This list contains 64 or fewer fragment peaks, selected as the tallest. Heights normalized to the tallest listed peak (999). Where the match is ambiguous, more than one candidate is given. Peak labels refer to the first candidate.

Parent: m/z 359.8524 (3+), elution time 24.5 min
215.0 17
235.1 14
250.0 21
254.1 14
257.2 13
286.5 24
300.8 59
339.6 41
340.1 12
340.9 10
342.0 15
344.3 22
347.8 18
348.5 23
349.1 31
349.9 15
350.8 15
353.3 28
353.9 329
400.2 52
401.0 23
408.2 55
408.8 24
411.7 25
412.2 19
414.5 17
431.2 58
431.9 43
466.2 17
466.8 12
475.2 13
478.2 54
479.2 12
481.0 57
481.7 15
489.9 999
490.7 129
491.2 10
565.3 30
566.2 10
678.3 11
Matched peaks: 400.2 [y4], 300.8 [y6++], 344.3 [y7++], 478.2 [b4], 565.3 [b5], 339.6 [b6++], 353.9 [precursor-H2O+++], 479.2 [b4 iso1], 566.2 [b5 iso1]
Possible sequences:
1. M[+15.9949]RSSSLPGAR (85%)
PTMs: oxidation on M1
Chemical formula: C42H76N16O15S
Error: -4.0 ppm
Matched intensity: 25%
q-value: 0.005
From protein: Putative uncharacterized protein MED14OS (MED14OS, P0DP75)
Protein's organism: Homo sapiens

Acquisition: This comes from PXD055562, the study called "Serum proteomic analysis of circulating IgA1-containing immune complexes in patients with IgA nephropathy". Organism of origin: Homo sapiens. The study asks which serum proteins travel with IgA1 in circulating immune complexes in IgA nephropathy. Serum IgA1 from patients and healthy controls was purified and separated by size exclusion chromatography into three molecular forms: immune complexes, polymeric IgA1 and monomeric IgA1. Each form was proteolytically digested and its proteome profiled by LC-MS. Experimental condition: material: blood serum; extract: polymeric IgA1 fraction. The protease used was trypsin. The experiment used LTQ Orbitrap Velos as its mass spectrometer. Fragments were measured at unit resolution, so match them within 0.5 m/z.